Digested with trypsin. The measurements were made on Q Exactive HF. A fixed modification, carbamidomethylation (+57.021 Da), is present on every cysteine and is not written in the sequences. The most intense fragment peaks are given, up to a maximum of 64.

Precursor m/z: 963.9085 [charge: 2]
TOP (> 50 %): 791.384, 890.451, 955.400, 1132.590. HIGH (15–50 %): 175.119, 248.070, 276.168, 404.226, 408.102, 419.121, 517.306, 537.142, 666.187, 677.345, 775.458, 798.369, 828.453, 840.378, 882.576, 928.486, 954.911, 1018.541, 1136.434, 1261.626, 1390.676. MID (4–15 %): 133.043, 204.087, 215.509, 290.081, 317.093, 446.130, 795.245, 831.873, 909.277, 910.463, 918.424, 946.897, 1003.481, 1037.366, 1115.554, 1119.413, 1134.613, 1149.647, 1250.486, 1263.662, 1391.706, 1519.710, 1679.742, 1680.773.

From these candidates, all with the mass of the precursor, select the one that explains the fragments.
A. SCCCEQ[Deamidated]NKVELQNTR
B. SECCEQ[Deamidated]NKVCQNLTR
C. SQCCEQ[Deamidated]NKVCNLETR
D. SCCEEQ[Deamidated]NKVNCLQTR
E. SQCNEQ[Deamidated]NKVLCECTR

D, SCCEEQ[Deamidated]NKVNCLQTR. Matched fragment ions of the b and y series: 7 for A, 13 for B, 2 for C, 22 for D and 2 for E.

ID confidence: 98%
Assigned peaks: Imm-C(cam) (133.043), y1 (175.119), b2 (248.070), y2 (276.168), internal CE (290.081), y3 (404.226), b3 (408.102), internal CEE (419.121), y4 (517.306), b4 (537.142), b5 (666.187), y5 (677.345), y6 (791.384), y13-NH3(2+) (831.873), y13(2+) (840.378), y7 (890.451), b7 (909.277), precursor-H2O(2+) (954.911), precursor-NH3(2+) (955.400), y8 (1018.541), b8 (1037.366), y9-NH3 (1115.554), b9-NH3 (1119.413), y9 (1132.590), b9 (1136.434), b10 (1250.486), y10 (1261.626), y11 (1390.676), y12 (1519.710), y13 (1679.742)